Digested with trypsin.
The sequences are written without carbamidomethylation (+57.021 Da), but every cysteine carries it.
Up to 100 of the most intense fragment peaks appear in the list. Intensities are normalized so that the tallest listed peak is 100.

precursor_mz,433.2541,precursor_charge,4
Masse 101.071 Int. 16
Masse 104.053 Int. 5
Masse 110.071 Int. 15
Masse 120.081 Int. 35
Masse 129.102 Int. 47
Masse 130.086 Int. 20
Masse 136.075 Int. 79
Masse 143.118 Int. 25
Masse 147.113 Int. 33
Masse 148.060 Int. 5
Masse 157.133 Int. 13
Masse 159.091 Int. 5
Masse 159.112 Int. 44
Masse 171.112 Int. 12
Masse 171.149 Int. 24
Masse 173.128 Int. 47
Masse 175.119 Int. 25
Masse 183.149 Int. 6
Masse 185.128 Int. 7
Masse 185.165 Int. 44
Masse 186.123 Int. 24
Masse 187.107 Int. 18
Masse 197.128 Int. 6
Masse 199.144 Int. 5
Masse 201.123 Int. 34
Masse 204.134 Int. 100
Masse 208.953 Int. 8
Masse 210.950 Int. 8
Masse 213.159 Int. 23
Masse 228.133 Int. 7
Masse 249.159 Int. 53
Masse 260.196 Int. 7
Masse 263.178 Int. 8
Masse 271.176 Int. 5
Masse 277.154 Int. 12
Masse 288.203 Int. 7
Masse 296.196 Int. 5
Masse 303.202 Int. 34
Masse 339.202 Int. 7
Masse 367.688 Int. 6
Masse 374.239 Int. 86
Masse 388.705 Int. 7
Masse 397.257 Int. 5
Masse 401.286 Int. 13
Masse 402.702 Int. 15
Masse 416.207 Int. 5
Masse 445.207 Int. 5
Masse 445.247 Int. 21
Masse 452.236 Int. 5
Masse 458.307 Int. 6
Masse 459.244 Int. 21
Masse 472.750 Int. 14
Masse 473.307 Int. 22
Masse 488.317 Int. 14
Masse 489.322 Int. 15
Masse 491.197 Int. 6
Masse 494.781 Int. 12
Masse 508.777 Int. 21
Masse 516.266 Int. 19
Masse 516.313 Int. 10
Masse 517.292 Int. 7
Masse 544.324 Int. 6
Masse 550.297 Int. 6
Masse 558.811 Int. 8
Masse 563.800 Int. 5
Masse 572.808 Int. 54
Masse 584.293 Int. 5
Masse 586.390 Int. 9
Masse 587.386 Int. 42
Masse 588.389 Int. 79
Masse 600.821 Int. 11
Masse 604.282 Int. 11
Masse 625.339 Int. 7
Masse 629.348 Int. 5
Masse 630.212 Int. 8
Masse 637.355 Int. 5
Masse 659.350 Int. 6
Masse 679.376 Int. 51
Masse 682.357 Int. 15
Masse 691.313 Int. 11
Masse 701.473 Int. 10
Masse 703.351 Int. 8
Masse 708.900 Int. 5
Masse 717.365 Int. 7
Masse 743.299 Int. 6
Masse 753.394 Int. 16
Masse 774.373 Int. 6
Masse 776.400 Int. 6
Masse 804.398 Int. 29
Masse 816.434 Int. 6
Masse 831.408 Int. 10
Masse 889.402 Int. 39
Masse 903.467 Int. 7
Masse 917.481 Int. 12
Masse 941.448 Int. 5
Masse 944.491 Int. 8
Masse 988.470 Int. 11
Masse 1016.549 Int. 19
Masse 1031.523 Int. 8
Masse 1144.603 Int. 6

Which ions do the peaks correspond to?
y1 = 147.113 | y2 = 204.134 | y3 = 303.202 | y4 = 374.239 | y5 = 473.307 | y6 = 586.390 | y13^2 = 708.900 | b2 = 201.123 | b7 = 804.398 | b7^2 = 402.702 | b8 = 917.481 | b8^2 = 459.244 | b9 = 1016.549 | b9^2 = 508.777 | b10 = 1144.603 | b10^2 = 572.808 | b11^2 = 629.348 | y1-H2O = 129.102 | y1-NH3 = 130.086 | y2-H2O = 186.123 | y2-NH3 = 187.107 | b3-H2O = 296.196 | b10-H2O^2 = 563.800 | a2 = 173.128 | a7 = 776.400 | int(AVG) = 228.133 | int(SEHH) = 491.197 | imm Q = 101.071 | imm H = 110.071

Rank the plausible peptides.
ISISEHHIVQIVAVGK
Probability: 0.99